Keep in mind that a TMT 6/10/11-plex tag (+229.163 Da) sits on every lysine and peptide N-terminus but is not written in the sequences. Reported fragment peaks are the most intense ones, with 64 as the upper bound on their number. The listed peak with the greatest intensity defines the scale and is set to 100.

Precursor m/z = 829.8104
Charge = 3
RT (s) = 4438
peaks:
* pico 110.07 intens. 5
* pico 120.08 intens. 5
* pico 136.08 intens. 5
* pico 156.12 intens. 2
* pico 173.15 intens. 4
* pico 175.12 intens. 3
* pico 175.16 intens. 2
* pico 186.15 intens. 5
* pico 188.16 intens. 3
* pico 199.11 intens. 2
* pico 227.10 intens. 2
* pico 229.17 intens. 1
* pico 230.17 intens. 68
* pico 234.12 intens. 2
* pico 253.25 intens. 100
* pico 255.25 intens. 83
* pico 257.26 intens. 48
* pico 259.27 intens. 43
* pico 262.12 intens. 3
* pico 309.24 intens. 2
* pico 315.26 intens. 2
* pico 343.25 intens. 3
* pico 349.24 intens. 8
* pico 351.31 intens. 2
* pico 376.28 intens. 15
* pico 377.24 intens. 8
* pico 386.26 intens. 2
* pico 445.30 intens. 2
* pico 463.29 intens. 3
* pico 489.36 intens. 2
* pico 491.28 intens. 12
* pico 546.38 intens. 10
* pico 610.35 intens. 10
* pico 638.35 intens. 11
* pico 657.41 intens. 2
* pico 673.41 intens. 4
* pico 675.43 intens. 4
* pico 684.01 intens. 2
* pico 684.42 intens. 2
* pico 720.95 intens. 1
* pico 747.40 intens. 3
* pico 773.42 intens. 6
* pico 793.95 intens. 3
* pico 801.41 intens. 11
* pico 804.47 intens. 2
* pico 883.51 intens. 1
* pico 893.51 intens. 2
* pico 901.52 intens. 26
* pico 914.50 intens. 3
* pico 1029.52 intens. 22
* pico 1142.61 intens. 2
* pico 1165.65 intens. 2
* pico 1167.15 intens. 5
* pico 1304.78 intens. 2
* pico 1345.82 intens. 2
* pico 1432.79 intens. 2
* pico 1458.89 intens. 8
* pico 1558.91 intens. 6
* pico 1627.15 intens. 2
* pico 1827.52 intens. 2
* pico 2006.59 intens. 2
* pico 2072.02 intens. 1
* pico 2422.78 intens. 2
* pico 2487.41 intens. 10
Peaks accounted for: immonium F = 120.08, immonium Y = 136.08, whole tag = 230.17, a1 = 349.24, y1 = 376.28, b1 = 377.24, a2 = 463.29, y2 = 489.36, b2 = 491.28, y3 = 546.38, a3 = 610.35, b3 = 638.35, y4-H2O = 657.41, y8^2 = 673.41, y4 = 675.43, y9-H2O^2 = 720.95, a4 = 773.42, b9^2 = 793.95, b4 = 801.41, y5 = 804.47, y6-H2O = 883.51, y6 = 901.52, b5 = 914.50, b6 = 1029.52, b7 = 1142.61, y8 = 1345.82, y9 = 1458.89, parent = 2487.41
Interpretation: FNFYLDISKPEEGLK (prob. 0.99)
Modified residues: only the fixed ones
Matched intensity: 43%
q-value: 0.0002
Source protein: Prolyl endopeptidase (KIW84_066336, A0A9D5ABH3)
Position in protein: 319-333
Measured neutral mass: 2486.409 Da

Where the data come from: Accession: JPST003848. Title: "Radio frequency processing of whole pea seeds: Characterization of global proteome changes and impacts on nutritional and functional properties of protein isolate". The biological source of the sample is Lathyrus oleraceus subsp. oleraceus. Recorded for this sample: material: seed protein isolate. Digest: trypsin. Analysis was carried out on Q Exactive.